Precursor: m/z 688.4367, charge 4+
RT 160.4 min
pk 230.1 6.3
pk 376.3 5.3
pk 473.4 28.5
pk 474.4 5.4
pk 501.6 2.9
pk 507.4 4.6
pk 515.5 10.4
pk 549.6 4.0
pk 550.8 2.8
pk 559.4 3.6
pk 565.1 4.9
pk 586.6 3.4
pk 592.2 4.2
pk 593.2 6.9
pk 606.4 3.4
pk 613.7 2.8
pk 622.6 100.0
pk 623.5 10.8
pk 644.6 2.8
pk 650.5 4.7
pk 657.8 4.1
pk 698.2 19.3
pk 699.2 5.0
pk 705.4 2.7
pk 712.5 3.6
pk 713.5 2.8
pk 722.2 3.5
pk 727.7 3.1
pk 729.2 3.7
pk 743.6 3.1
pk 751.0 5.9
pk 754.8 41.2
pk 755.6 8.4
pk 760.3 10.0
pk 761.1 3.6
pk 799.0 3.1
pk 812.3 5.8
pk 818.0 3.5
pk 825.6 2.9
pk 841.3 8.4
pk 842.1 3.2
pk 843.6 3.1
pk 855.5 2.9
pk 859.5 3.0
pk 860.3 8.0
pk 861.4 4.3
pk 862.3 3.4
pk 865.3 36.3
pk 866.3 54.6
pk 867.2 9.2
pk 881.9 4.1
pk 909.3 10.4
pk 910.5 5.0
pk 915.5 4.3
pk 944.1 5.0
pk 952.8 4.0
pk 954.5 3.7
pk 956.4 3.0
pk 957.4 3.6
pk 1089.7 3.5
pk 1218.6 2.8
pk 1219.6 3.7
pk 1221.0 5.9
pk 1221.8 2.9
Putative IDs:
1. (tmt)-AGSNLK(tmt)VDIPISGK(tmt)PLPK(tmt), 0.99
Mods: a TMT 6/10/11-plex tag on the N-terminus, a TMT 6/10/11-plex tag on K6, a TMT 6/10/11-plex tag on K14 and a TMT 6/10/11-plex tag on K18
Formula: C115[13C]16H224N26[15N]4O32
Theoretical neutral mass: 2749.7241 Da
Intensity explained: 42%
Backbone bonds with an ion: 8 of 17
Interpreted peaks: y1 376.3; y2 473.4; y2 M+1 474.4; b6++ 515.5; b4 559.4; y3 586.6; b8++ 622.6; y9++ 698.2; b10++ 727.7; y10++ 754.8; b16+++ 760.3

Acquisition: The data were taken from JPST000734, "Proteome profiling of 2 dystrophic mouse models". The sample material stems from Mus musculus. Sample details: strain: C57BL/6 background; material: tibialis anterior muscle; health: mixed: healthy and Duchenne muscular dystrophy models; time: 16 weeks of age; multiplexed genotypes: wild type, mdx, mdx52 (3 mice each). The protease here was trypsin. MS instrument: Q Exactive | fragmentation: CID. Low-resolution MS/MS; allow 0.5 m/z on fragment masses.